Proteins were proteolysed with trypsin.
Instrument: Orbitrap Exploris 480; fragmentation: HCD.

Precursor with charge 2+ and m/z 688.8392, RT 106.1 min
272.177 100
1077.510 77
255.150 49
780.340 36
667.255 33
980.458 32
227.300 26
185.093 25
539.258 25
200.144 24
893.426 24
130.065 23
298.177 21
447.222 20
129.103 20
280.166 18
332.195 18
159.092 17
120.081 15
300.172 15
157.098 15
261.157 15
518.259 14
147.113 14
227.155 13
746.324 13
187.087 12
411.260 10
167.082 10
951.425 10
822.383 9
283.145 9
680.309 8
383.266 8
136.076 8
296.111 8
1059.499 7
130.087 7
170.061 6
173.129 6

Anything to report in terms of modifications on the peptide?
Yes, as follows: methylthio (MMTS) blocking on C7 and deamidation on N9.

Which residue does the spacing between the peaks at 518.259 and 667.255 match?
Subtraction gives 148.996, which matches the residue mass of cysteine (C) with methylthio (MMTS) blocking (148.997).

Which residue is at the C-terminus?
K (lysine).

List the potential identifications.
* WLPSLLC(mmts)AN(deam)ANK (prob. 0.98)

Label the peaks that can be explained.
147.113 y1; 261.157 y2; 332.195 y3; 447.222 y4; 518.259 y5; 667.255 y6; 780.340 y7; 893.426 y8; 980.458 y9; 1077.510 y10; 539.258 y10++; 300.172 b2; 129.103 y1-H2O; 130.087 y1-NH3; 1059.499 y10-H2O; 272.177 a2; 157.098 internal-PS-CO; 167.082 internal-PS-H2O; 185.093 internal-PS; 280.166 internal-LPS-H2O; 298.177 internal-LPS; 411.260 internal-LPSL; 159.092 immonium W

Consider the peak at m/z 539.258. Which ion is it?
The m/z 539.258 peak is y10++, meaning the last 10 residues (PSLLCANANK), charge 2+.

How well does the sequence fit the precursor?
The m/z calculates to 688.8387, so the error is +0.7 ppm.

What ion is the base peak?
m/z 272.177 represents a2, namely the first 2 residues (WL), charge 1+, minus CO.